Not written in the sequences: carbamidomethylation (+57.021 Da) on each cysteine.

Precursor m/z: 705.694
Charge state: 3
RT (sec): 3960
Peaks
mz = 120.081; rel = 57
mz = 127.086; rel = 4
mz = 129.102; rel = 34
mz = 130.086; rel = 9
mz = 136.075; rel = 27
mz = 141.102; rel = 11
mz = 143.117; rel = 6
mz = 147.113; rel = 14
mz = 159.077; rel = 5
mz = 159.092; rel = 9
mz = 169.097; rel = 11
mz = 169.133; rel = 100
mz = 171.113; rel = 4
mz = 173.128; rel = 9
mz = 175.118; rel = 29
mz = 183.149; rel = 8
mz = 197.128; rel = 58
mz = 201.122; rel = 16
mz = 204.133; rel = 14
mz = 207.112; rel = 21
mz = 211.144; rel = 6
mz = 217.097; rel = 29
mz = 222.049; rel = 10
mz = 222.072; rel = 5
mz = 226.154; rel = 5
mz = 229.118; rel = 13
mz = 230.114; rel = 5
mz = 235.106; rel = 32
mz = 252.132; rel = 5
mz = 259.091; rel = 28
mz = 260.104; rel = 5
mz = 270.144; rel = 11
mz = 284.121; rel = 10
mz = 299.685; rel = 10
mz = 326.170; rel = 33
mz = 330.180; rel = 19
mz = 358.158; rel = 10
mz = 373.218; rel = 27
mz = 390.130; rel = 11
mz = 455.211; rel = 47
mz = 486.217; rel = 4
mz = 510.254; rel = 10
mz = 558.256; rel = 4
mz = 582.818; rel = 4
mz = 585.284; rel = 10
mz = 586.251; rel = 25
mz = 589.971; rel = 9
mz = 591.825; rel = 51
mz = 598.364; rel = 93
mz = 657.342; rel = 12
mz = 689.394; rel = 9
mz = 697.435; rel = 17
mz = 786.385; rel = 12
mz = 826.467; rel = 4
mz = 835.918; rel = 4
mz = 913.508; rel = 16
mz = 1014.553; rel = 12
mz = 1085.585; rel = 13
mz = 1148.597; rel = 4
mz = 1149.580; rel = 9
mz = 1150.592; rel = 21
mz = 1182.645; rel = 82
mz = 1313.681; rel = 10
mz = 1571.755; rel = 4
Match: FSLPVEEMPATSEVPKPTR
Posterior probability: 0.99
Other candidates: none close
Mods: none
Formula: C94H151N23O30S
Calculated monoisotopic mass: 2114.0718 Da
Intensity explained: 82%
Backbone bonds with an ion: 14 of 18
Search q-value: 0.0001
Observed mass: 2114.060 Da
Residues the ladder does not order: F1-S2, P15-K16, P17-T18
Ions assigned: 175.118 (y1 +R) | 373.218 (y3 +PT) | 598.364 (y5 +PK) | 299.685 (y5++) | 697.435 (y6 +V) | 826.467 (y7 +E) | 913.508 (y8 +S) | 1014.553 (y9 +T) | 1085.585 (y10 +A) | 1182.645 (y11 +P) | 591.825 (y11++) | 1313.681 (y12 +M) | 657.342 (y12++) | 1571.755 (y14 +EE) | 786.385 (y14++) | 835.918 (y15++ +V) | 589.971 (y16+++ +P) | 235.106 (b2 +FS) | 582.818 (y11-H2O++) | 217.097 (b2-H2O) | 330.180 (b3-H2O) | 207.112 (a2) | 141.102 (PA-CO internal) | 169.097 (PA internal) | 169.133 (PV-CO internal) | 173.128 (SL-CO internal) | 183.149 (LP-CO internal) | 197.128 (PV internal) | 201.122 (SL internal) | 211.144 (LP internal) | 226.154 (PK internal) | 229.118 (VE internal) | 252.132 (PAT-H2O internal) | 259.091 (EE internal) | 270.144 (PAT internal) | 326.170 (PVE internal) | 358.158 (VEE internal) | 390.130 (EEM internal) | 455.211 (PVEE internal) | 486.217 (PATSE internal) | 585.284 (PATSEV internal) | 586.251 (PVEEM internal) | 120.081 (imm. F)

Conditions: The sample was obtained from Mus musculus. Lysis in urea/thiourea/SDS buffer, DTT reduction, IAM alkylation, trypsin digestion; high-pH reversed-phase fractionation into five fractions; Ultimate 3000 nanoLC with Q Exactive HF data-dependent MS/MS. Experimental condition: material: male germ cells; fraction: fraction 2. Proteolytic enzyme: trypsin. Fragment spectra were generated by HCD and measured on Q Exactive HF.